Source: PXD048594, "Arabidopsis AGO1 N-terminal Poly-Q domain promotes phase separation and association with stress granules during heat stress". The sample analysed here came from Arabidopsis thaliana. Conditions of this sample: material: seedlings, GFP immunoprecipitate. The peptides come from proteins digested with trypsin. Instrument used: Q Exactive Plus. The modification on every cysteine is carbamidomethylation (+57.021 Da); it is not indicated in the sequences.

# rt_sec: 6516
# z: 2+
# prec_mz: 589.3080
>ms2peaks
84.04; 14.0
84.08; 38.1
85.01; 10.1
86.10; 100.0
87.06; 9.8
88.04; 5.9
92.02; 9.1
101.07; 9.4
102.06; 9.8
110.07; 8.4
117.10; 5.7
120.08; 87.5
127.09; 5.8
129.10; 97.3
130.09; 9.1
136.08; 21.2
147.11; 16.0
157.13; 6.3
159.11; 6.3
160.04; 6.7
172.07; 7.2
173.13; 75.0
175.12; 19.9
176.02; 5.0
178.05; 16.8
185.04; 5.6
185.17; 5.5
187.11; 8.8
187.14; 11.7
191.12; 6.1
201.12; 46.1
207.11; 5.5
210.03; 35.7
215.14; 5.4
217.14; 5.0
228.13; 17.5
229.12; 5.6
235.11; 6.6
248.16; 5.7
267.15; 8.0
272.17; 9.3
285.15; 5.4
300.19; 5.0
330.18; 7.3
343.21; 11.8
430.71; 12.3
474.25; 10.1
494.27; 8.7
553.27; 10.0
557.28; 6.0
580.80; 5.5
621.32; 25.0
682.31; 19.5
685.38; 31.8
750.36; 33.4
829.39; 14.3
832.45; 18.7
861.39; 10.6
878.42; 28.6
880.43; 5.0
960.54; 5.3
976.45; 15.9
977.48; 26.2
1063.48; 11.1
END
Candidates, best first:
  SIVQEFMAPR (99%)
Modified residues: none
Molecular formula: C52H84N14O15S
Calculated monoisotopic mass: 1176.5961 Da
Mass error: +4.5 ppm
Bond coverage: 8 of 9
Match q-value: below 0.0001
Measured neutral mass: 1176.601 Da
Order not fixed by the main ion series: S1-I2
Assignments:
immonium E-H2O: 84.04
immonium L/I: 86.10
immonium Q: 101.07
immonium E: 102.06
immonium F: 120.08
a2: 173.13
y1: 175.12
b2: 201.12
internal VQ: 228.13
y2: 272.17
b3: 300.19
y3: 343.21
y7-H2O++: 430.71
y4: 474.25
y5: 621.32
y6: 750.36
y7-NH3: 861.39
y7: 878.42
y8: 977.48